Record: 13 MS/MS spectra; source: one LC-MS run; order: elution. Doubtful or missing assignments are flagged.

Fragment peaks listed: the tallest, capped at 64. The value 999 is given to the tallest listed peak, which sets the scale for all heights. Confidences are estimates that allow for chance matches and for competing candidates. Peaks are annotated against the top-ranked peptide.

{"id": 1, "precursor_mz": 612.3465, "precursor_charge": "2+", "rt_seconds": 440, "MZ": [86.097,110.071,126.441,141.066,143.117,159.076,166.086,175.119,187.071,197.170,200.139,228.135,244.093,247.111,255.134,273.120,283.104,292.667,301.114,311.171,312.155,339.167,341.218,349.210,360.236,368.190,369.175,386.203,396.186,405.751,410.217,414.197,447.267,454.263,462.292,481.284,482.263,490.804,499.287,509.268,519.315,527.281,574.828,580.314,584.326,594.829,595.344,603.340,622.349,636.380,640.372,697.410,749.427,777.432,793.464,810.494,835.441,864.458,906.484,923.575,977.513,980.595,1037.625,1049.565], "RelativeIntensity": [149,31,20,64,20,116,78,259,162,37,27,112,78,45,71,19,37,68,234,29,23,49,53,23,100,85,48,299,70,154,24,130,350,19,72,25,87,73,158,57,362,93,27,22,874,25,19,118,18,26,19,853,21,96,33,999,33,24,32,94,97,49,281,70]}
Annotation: 175.119 (y1) | 360.236 (y3) | 447.267 (y4) | 584.326 (y5) | 697.410 (y6) | 349.210 (y6²⁺) | 810.494 (y7) | 405.751 (y7²⁺) | 923.575 (y8) | 462.292 (y8²⁺) | 980.595 (y9) | 490.804 (y9²⁺) | 1037.625 (y10) | 519.315 (y10²⁺) | 187.071 (b2) | 244.093 (b3) | 301.114 (b4) | 414.197 (b5) | 527.281 (b6) | 640.372 (b7) | 777.432 (b8) | 864.458 (b9) | 1049.565 (b11) | 793.464 (y7-NH3) | 574.828 (y11-H2O²⁺) | 283.104 (b4-H2O) | 396.186 (b5-H2O) | 509.268 (b6-H2O) | 622.349 (b7-H2O) | 159.076 (a2) | 273.120 (a4) | 386.203 (a5) | 499.287 (a6) | 749.427 (a8) | 603.340 (parent-H2O²⁺) | 228.135 (GGI internal) | 341.218 (GGIL internal) | 410.217 (HSGK internal) | 86.097 (imm. L/I) | 110.071 (imm. H)
Sequence: GEGGILLHSGKR - 0.99
Calculated mass: 1222.6782 Da; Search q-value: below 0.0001; Taxon: Sordaria macrospora; Order not fixed by the main ion series: G1-E2, G10-K11

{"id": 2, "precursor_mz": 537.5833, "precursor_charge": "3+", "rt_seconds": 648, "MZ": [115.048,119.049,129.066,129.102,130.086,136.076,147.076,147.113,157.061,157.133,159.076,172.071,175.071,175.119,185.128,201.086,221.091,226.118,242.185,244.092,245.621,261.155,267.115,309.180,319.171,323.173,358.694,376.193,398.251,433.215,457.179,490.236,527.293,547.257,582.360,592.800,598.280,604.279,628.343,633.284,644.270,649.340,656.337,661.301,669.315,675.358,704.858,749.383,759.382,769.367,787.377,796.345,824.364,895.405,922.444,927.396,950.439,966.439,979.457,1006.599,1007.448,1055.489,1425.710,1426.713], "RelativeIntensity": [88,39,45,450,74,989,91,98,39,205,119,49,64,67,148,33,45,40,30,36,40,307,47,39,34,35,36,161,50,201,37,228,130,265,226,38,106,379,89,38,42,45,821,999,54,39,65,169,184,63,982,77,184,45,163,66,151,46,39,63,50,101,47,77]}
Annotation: 175.119 (y1) | 319.171 (y3) | 376.193 (y4) | 433.215 (y5) | 490.236 (y6) | 245.621 (y6²⁺) | 547.257 (y7) | 604.279 (y8) | 661.301 (y9) | 824.364 (y10) | 398.251 (b3) | 527.293 (b4) | 656.337 (b5) | 787.377 (b6) | 950.439 (b7) | 644.270 (y9-NH3) | 769.367 (b6-H2O) | 628.343 (a5) | 759.382 (a6) | 922.444 (a7) | 172.071 (GGG internal) | 221.091 (YG internal) | 136.076 (imm. Y)
Sequence: RLQEEMYGGGGGGGSR - 0.99
Calculated mass: 1609.7267 Da; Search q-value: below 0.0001; Taxon: Sordaria macrospora; Order not fixed by the main ion series: R1-Q3, G14-S15

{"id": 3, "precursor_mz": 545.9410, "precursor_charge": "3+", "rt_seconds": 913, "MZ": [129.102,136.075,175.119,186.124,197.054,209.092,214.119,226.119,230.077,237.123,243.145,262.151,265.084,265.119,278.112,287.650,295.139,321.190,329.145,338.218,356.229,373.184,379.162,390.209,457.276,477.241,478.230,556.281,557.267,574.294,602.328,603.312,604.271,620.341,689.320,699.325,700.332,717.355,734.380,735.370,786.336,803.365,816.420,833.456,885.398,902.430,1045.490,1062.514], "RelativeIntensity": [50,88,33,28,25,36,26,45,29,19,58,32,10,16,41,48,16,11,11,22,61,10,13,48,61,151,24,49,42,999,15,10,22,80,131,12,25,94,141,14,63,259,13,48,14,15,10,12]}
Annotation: 175.119 (y1) | 262.151 (y2) | 390.209 (y3) | 477.241 (y4) | 574.294 (y5) | 287.650 (y5²⁺) | 689.320 (y6) | 803.365 (y7) | 902.430 (y8) | 243.145 (b2) | 356.229 (b3) | 457.276 (b4) | 620.341 (b5) | 734.380 (b6) | 833.456 (b7) | 1062.514 (b9) | 373.184 (y3-NH3) | 556.281 (y5-H2O) | 557.267 (y5-NH3) | 786.336 (y7-NH3) | 885.398 (y8-NH3) | 226.119 (b2-NH3) | 338.218 (b3-H2O) | 602.328 (b5-H2O) | 603.312 (b5-NH3) | 717.355 (b6-NH3) | 816.420 (b7-NH3) | 1045.490 (b9-NH3) | 186.124 (NV-CO internal) | 214.119 (NV internal) | 230.077 (ND internal) | 237.123 (TY-CO internal) | 265.119 (TY internal) | 278.112 (YN internal) | 329.145 (VND internal) | 379.162 (TYN internal) | 478.230 (TYNV internal) | 136.075 (imm. Y)
Sequence: NKITYNVNDPSQSR - 0.99
Calculated mass: 1634.8012 Da; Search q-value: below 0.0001; Taxon: Sordaria macrospora; Order not fixed by the main ion series: N1-K2

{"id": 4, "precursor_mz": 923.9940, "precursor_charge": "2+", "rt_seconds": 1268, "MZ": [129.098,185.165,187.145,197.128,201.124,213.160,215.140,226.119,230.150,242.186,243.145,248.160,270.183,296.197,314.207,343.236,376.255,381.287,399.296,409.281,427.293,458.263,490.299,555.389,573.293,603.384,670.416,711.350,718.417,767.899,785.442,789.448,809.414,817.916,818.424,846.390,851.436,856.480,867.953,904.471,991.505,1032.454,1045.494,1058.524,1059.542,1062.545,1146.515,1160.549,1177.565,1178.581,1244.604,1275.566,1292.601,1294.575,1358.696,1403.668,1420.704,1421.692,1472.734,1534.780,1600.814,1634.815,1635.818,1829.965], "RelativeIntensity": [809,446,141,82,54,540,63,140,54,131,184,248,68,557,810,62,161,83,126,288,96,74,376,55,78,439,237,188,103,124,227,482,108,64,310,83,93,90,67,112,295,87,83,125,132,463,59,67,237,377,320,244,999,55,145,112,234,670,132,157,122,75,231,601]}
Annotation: 991.505 (y8) | 1062.545 (y9) | 215.140 (b2) | 314.207 (b3) | 785.442 (b7) | 856.480 (b8) | 197.128 (b2-H2O) | 296.197 (b3-H2O) | 187.145 (a2)
Sequence: ITVDDLKAMFKHSVDK - 0.85
Calculated mass: 1845.9659 Da; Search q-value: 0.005; Taxon: Sordaria macrospora; Order not fixed by the main ion series: I1-T2, D4-K7, M9-K16

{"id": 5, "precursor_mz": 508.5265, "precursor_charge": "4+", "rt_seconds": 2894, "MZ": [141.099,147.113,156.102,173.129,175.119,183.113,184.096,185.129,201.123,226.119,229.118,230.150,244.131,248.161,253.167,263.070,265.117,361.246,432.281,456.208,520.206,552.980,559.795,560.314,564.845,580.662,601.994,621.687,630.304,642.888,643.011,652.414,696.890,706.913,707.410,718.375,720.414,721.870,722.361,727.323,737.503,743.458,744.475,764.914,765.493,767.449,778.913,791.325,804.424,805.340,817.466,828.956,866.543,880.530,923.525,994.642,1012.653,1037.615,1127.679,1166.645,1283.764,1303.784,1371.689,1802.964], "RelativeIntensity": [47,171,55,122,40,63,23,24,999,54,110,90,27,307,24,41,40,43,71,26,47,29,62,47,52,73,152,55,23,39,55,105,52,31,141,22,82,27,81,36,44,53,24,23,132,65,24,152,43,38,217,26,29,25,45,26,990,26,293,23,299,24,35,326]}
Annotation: 147.113 (y1) | 248.161 (y2) | 361.246 (y3) | 432.281 (y4) | 743.458 (y7) | 1012.653 (y9) | 1127.679 (y10) | 1283.764 (y12) | 706.913 (y13²⁺) | 1802.964 (y16) | 229.118 (b2) | 805.340 (b7) | 230.150 (y2-H2O) | 994.642 (y9-H2O) | 201.123 (a2) | 185.129 (IA internal) | 244.131 (DK internal) | 263.070 (M(+15.99)D internal) | 520.206 (M(+15.99)DKE internal)
Sequence: DLM(+15.99)DKEGVDLRPTIAITK - 0.99
Calculated mass: 2030.0718 Da; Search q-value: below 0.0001; Taxon: Sordaria macrospora; Order not fixed by the main ion series: D1-L2, M3-K5, L10-R11, P12-I14

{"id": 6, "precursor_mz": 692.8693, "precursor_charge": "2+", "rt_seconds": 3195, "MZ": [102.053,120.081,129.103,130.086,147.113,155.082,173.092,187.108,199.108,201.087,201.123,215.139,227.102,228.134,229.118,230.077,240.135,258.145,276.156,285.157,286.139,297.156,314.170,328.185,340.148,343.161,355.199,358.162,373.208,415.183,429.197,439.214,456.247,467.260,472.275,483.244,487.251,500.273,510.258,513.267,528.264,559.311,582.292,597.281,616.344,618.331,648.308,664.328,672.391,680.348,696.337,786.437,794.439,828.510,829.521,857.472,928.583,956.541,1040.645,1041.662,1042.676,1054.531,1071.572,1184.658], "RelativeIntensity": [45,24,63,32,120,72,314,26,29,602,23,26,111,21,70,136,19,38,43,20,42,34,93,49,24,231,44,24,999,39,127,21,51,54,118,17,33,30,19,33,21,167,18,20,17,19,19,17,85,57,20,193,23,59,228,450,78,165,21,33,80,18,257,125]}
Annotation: 147.113 (y1) | 276.156 (y2) | 373.208 (y3) | 472.275 (y4) | 559.311 (y5) | 672.391 (y6) | 786.437 (y7) | 857.472 (y8) | 956.541 (y9) | 1071.572 (y10) | 1184.658 (y11) | 201.087 (b2) | 314.170 (b3) | 429.197 (b4) | 528.264 (b5) | 129.103 (y1-H2O) | 130.086 (y1-NH3) | 258.145 (y2-H2O) | 355.199 (y3-H2O) | 328.185 (y6-NH3²⁺) | 1054.531 (y10-NH3) | 510.258 (b5-H2O) | 173.092 (a2) | 500.273 (a5) | 187.108 (SV internal) | 199.108 (PE-CO internal) | 201.123 (LS internal) | 227.102 (PE internal) | 228.134 (NL internal) | 229.118 (LD internal) | 285.157 (VAN internal) | 286.139 (DVA internal) | 340.148 (ELD-H2O internal) | 358.162 (ELD internal)
Sequence: AELDVANLSVPEK - 0.99
Calculated mass: 1383.7246 Da; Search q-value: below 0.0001; Taxon: Sordaria macrospora; Order not fixed by the main ion series: A1-E2

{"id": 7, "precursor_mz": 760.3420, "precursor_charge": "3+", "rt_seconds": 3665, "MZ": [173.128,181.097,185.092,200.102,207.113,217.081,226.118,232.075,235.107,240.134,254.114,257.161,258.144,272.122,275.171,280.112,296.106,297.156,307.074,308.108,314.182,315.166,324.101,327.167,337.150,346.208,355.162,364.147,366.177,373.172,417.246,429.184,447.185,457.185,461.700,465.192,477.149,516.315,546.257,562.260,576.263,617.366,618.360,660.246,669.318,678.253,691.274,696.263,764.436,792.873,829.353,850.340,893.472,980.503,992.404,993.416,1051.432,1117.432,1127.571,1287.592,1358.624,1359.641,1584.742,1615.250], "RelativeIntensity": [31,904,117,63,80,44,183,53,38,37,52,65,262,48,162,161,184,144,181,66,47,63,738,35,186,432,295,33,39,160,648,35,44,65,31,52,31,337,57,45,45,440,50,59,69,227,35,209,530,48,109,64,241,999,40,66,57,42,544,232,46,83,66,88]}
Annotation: 275.171 (y2) | 346.208 (y3) | 417.246 (y4) | 516.315 (y5) | 617.366 (y6) | 764.436 (y7) | 893.472 (y8) | 980.503 (y9) | 1127.571 (y10) | 1287.592 (y11) | 1358.624 (y12) | 324.101 (b2) | 696.263 (b6) | 850.340 (b8) | 992.404 (b10) | 257.161 (y2-H2O) | 258.144 (y2-NH3) | 678.253 (b6-H2O) | 296.106 (a2) | 185.092 (PS internal) | 200.102 (AQ internal) | 207.113 (FS-CO internal) | 217.081 (SE internal) | 226.118 (PGA internal) | 232.075 (AC(+57.02) internal) | 235.107 (FS internal) | 254.114 (PSS-H2O internal) | 272.122 (PSS internal) | 280.112 (C(+57.02)F-CO internal) | 297.156 (PGAA internal) | 308.108 (C(+57.02)F internal) | 327.167 (TPGA internal) | 364.147 (FSE internal) | 373.172 (PSST internal) | 457.185 (PGAAC(+57.02) internal)
Sequence: YC(+57.02)PSSTPGAAC(+57.02)FSEFTVAAQK - 0.99
Calculated mass: 2278.0035 Da; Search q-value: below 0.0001; Taxon: Sordaria macrospora; Order not fixed by the main ion series: Y1-C2, P3-T6, P7-G8, Q20-K21

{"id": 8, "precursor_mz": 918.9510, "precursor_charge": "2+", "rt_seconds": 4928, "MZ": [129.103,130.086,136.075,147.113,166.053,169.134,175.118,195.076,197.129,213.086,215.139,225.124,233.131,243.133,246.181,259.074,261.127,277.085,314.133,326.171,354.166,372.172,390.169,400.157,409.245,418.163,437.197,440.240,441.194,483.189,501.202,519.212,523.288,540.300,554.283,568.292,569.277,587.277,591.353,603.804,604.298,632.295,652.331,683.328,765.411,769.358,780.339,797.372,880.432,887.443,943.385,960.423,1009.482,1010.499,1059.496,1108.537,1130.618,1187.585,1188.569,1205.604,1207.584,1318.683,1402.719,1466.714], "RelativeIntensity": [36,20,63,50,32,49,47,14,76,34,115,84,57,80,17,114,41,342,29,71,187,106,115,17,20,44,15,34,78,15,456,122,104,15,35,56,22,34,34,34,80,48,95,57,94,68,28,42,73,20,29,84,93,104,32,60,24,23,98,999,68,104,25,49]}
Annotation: 147.113 (y1) | 246.181 (y2) | 409.245 (y3) | 523.288 (y4) | 652.331 (y5) | 765.411 (y6) | 880.432 (y7) | 1009.482 (y8) | 1108.537 (y9) | 1205.604 (y10) | 1318.683 (y11) | 243.133 (b2) | 372.172 (b3) | 519.212 (b4) | 632.295 (b5) | 129.103 (y1-H2O) | 130.086 (y1-NH3) | 1187.585 (y10-H2O) | 1188.569 (y10-NH3) | 225.124 (b2-H2O) | 354.166 (b3-H2O) | 501.202 (b4-H2O) | 215.139 (a2) | 604.298 (a5) | 169.134 (PV-CO internal) | 197.129 (PV internal) | 233.131 (M(+15.99)L-CO internal) | 259.074 (EM(+15.99)-H2O internal) | 261.127 (M(+15.99)L internal) | 277.085 (EM(+15.99) internal) | 326.171 (PVE internal) | 390.169 (LEM(+15.99) internal) | 441.194 (PVED internal) | 554.283 (PVEDI internal) | 683.328 (PVEDIE internal) | 136.075 (imm. Y)
Sequence: ELEM(+15.99)LPVEDIENYVK - 0.99
Calculated mass: 1835.8863 Da; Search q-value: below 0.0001; Taxon: Sordaria macrospora; Order not fixed by the main ion series: E1-L2

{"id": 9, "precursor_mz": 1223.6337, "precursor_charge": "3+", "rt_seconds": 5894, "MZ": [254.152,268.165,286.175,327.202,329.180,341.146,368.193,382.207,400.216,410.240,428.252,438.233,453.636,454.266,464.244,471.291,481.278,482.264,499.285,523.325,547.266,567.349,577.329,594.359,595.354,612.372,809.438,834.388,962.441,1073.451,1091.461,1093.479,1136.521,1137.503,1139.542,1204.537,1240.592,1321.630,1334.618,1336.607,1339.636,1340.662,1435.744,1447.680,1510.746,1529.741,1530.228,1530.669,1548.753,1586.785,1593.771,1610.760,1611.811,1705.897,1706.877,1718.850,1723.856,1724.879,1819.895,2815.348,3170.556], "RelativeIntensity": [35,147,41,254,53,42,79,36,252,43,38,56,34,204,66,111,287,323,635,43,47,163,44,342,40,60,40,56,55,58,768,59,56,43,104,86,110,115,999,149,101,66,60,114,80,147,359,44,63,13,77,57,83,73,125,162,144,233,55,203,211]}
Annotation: 547.266 (y5) | 834.388 (y7) | 962.441 (y9) | 1136.521 (y11) | 1334.618 (y13) | 1447.680 (y14) | 1548.753 (y15) | 1718.850 (y17) | 3170.556 (y31) | 286.175 (b3) | 400.216 (b4) | 499.285 (b5) | 612.372 (b6) | 268.165 (b3-H2O) | 382.207 (b4-H2O) | 481.278 (b5-H2O) | 482.264 (b5-NH3) | 594.359 (b6-H2O) | 595.354 (b6-NH3) | 471.291 (a5) | 327.202 (INV internal) | 329.180 (TIN internal) | 341.146 (PEN internal)
Sequence: ATINVLPENALASFTHATVGLTLPTSSGAWTSTDPK - 0.90
Calculated mass: 3667.8734 Da; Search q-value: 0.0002; Taxon: Sordaria macrospora; Order not fixed by the main ion series: A1-I3, P7-V19, G20-L21, P24-T25, G28-A29, W30-T31, S32-K36

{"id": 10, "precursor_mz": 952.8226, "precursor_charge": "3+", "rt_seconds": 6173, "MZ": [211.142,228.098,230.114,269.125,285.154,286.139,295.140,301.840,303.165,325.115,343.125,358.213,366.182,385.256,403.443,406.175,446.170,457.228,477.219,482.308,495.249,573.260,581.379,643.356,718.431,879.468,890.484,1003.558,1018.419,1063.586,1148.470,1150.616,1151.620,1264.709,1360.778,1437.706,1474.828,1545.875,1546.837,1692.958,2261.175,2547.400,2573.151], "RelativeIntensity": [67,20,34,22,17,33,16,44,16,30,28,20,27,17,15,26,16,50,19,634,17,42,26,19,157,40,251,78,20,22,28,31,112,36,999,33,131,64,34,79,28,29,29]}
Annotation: 385.256 (y3) | 482.308 (y4) | 581.379 (y5) | 718.431 (y6) | 890.484 (y8) | 1003.558 (y9) | 1150.616 (y10) | 1360.778 (y12) | 286.139 (b3) | 446.170 (b4) | 1018.419 (b10) | 1148.470 (b11-NH3) | 211.142 (LP internal) | 230.114 (TQ internal) | 358.213 (PLF internal) | 366.182 (FFA internal)
Sequence: IDGC(+57.02)TGQGTQFFALPLFLGDHVPPLR - 0.90
Calculated mass: 2855.4429 Da; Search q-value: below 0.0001; Taxon: Sordaria macrospora; Order not fixed by the main ion series: I1-G3, T5-Q10, F11-L14, P15-L16, G19-D20, P24-R26

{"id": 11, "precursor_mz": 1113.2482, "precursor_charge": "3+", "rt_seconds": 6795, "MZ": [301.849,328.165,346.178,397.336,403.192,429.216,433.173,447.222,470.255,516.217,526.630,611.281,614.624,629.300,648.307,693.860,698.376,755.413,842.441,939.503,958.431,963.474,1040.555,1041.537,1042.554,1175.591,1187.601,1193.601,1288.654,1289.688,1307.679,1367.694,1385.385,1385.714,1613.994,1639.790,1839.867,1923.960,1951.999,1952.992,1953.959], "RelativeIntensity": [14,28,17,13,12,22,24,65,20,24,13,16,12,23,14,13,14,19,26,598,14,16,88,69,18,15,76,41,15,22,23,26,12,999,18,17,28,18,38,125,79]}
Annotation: 755.413 (y8) | 842.441 (y9) | 939.503 (y10) | 470.255 (y10²⁺) | 1040.555 (y11) | 1187.601 (y12) | 1288.654 (y13) | 1385.714 (y14) | 1289.688 (y26²⁺) | 433.173 (b4) | 1952.992 (b19) | 1367.694 (y14-H2O) | 516.217 (b5-H2O) | 629.300 (b6-H2O) | 1041.537 (b10-H2O) | 328.165 (PTF-H2O internal) | 346.178 (PTF internal) | 447.222 (PTFT internal)
Sequence: MAETTIIADLLTHLDGSGIPTFTPSGPNAAGIR - 0.90
Calculated mass: 3336.7024 Da; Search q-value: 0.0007; Taxon: Sordaria macrospora; Order not fixed by the main ion series: M1-T4, T5-I7, A8-I19, G26-R33

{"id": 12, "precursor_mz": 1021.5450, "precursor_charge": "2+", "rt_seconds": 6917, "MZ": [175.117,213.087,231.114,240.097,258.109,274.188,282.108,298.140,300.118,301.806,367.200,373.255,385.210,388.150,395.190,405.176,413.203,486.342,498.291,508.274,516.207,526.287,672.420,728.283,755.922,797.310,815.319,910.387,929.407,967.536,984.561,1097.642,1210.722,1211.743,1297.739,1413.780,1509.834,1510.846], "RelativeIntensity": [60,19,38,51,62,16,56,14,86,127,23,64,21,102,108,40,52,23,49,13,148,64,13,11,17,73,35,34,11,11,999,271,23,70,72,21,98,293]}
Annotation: 175.117 (y1) | 274.188 (y2) | 373.255 (y3) | 486.342 (y4) | 672.420 (y5) | 984.561 (y8) | 1097.642 (y9) | 1210.722 (y10) | 1297.739 (y11) | 1509.834 (y13) | 405.176 (b3) | 967.536 (y8-NH3) | 388.150 (b3-NH3) | 516.207 (b4-NH3) | 728.283 (b6-NH3) | 815.319 (b7-NH3) | 213.087 (PD internal) | 240.097 (EQ-H2O internal) | 258.109 (EQ internal) | 282.108 (PDS-H2O internal) | 300.118 (PDS internal) | 413.203 (PDSL internal) | 526.287 (PDSLL internal)
Sequence: QFEQPDSLLPNTWIVVR - 0.90
Calculated mass: 2041.0633 Da; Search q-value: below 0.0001; Taxon: Sordaria macrospora; Order not fixed by the main ion series: Q1-E3, P5-D6, P10-T12

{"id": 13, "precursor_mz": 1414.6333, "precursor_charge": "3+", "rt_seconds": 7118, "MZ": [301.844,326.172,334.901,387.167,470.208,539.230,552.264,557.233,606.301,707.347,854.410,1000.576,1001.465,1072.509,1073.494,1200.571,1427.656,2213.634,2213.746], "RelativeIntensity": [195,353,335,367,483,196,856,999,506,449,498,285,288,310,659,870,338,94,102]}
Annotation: 606.301 (y5) | 707.347 (y6) | 854.410 (y7) | 1001.465 (y8) | 1072.509 (y9) | 1200.571 (y10) | 387.167 (b4) | 470.208 (b5-H2O) | 557.233 (b6-H2O) | 552.264 (PEPLD internal)
Sequence: (-17.03)-QAFGTSPEPLDPEGETVEETPQM(+15.99)DTENLQAFFTGLM(+15.99)NR - 0.60

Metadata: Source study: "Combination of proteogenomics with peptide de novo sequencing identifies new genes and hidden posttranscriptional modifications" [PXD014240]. The sample under study is from Sordaria macrospora. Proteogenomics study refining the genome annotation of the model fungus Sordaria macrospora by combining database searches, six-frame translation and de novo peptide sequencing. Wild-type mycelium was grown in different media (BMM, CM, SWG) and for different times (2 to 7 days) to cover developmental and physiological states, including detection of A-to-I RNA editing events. The sample: strain: R19027 (wild type); genotype: wild type; genome: PRJNA391581; material: mycelium; time: 7 days; medium: BMM liquid medium; method: trypsin digestion, pH 8. Proteins were cut into peptides with trypsin.